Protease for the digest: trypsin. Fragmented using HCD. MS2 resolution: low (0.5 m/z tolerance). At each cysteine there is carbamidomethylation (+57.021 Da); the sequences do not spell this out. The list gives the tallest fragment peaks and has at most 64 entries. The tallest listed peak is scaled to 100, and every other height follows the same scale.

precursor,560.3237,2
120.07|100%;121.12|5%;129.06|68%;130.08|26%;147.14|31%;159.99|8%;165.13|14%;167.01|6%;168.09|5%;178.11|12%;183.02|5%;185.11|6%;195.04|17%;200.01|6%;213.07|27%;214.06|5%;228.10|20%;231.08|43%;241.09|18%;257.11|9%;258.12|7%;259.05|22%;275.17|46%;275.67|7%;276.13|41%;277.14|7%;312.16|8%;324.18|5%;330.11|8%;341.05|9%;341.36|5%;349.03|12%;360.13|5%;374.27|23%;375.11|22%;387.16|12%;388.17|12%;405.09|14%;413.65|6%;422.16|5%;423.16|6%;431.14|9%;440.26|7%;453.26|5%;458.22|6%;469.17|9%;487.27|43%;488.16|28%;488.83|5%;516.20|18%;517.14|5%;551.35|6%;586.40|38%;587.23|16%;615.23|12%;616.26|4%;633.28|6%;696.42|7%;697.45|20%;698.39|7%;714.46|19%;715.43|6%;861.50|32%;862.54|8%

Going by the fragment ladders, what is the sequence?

In neutral form, the 2+ precursor at m/z 560.3237 has a mass of 1118.633 Da.

y ladder (C-terminus first), start = water + proton (19.018):
y1 147.14: +128.12 = K/Q
y2 275.17: +128.03 = K/Q
y3 374.27: +99.10 = V
y4 487.27: +113.00 = L/I
y5 586.40: +99.13 = V
y6 714.46: +128.06 = K/Q
y7 861.50: +147.04 = F
From: last y ion; to: whole peptide (MH+); difference: 258.14 = maybe E + E

b ions read from the N-terminal end; the starting point is a proton (1.007):
b2 259.05: +258.04 = maybe E + E
b(n) 633.28: +374.23 = a stretch of undetermined residues

So far the sequence reads {258.04}F(K/Q)VLV(K/Q)(K/Q), with masses in place of the unread parts. Read L as L or I.

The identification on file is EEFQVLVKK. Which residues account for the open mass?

The gap of 258.04 is EE, calculated 258.085.
Whole peptide: calculated 1118.634 Da, measured 1118.633.

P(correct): 99%
Matched peaks: 120.07: imm. F | 129.06: y_1-H2O | 147.14: y_1 | 231.08: a_2 | 241.09: b_2-H2O | 257.11: y_2-H2O | 259.05: b_2 | 275.17: y_2 | 374.27: y_3 | 388.17: b_3-H2O | 487.27: y_4 | 516.20: b_4-H2O | 551.35: p-H2O 2+ | 586.40: y_5 | 587.23: y_5 iso1 | 615.23: b_5-H2O | 633.28: b_5 | 696.42: y_6-H2O | 697.45: y_6-NH3 | 698.39: y_6-NH3 iso1 | 714.46: y_6 | 715.43: y_6 iso1 | 861.50: y_7 | 862.54: y_7 iso1